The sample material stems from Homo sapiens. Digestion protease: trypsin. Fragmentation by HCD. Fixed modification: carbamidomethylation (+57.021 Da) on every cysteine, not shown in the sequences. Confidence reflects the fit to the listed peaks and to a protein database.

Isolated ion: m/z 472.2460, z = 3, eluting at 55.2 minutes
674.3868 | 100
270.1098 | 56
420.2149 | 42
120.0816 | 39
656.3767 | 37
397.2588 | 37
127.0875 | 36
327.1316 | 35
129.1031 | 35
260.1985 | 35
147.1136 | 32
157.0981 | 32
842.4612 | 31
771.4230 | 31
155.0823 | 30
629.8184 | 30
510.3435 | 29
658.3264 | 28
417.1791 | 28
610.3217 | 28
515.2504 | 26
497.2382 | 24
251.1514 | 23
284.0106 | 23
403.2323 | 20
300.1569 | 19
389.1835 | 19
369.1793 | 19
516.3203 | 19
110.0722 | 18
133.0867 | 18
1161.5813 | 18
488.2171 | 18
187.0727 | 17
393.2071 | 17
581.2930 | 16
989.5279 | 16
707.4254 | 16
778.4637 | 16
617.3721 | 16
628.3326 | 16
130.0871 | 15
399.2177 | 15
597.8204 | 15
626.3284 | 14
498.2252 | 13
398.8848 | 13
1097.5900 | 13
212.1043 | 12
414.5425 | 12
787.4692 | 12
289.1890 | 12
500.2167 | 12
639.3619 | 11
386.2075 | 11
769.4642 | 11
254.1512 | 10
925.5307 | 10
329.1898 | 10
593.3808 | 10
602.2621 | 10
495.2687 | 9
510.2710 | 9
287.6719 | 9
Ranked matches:
  VGPGDFANM(+15.99)LHLK [very high]
Modified residues: oxidation on M9
Chemical formula: C63H99N17O18S
Theoretical neutral mass: 1413.7075 Da
Error: +6.1 ppm
Explained intensity: 53%
Protein match: Leucine-rich repeat neuronal protein 2 (LRRN2, O75325)
Organism: Homo sapiens
Measured neutral mass: 1413.716 Da
Ions assigned: Imm-H 110.07 | Imm-F 120.08 | a2 129.10 | y1-NH3 130.09 | y1 147.11 | b2 157.10 | internal-GPG 212.10 | b3 254.15 | y2 260.20 | internal-PGD 270.11 | internal-GPGD 327.13 | y5++ 329.19 | y3 397.26 | internal-PGDF 417.18 | y11+++ 420.21 | internal-PGDFA 488.22 | y8++ 495.27 | y4 510.34 | y10++ 581.29 | y5-CH4SO 593.38 | y11-CH4SO++ 597.82 | internal-PGDFAN 602.26 | y12-CH4SO++ 626.33 | y11++ 629.82 | y12++ 658.33 | y6-CH4SO 707.43 | y6 771.42 | y7-CH4SO 778.46 | y7 842.46 | y8-CH4SO 925.53 | y8 989.53 | y10 1161.58